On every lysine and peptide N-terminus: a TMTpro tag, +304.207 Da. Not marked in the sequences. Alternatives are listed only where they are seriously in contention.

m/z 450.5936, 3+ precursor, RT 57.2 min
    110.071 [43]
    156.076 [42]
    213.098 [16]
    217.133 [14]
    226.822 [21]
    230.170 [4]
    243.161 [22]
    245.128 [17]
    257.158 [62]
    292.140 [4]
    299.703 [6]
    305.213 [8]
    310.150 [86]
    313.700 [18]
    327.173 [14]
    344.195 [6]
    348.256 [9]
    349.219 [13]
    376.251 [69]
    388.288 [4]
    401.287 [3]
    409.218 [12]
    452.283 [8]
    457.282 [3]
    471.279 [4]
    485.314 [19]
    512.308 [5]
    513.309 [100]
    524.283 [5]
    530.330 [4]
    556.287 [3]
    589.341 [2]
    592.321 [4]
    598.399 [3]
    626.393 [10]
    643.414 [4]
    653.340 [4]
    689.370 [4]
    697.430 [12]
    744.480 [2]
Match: AHLAPFVPGH [very high, 99%]
Modifications: only the fixed ones; Chemical formula: C58[13C]7H97N15[15N]2O14; Error: +1.0 ppm; Intensity explained: 85%; Cleavages seen: 9 of 9; Neutral mass: 1348.759 Da; Order not shown by the fragments: none
Matched peaks: imm. H = 110.071, y(1) = 156.076, y(2) = 213.098, internal PF-CO = 217.133, internal PF = 245.128, b(2) 2+ = 257.158, y(3)-H2O = 292.140, whole tag = 305.213, y(3) = 310.150, b(3) 2+ = 313.700, y(6) 2+ = 327.173, internal PFV = 344.195, a(1) = 348.256, b(4) 2+ = 349.219, b(1) = 376.251, y(4) = 409.218, b(6) 2+ = 471.279, a(2) = 485.314, b(2) = 513.309, y(5) = 556.287, a(3) = 598.399, b(3) = 626.393, y(6) = 653.340, b(4) = 697.430

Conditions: Digestion enzyme: trypsin. Instrument for these spectra: Orbitrap Fusion Lumos.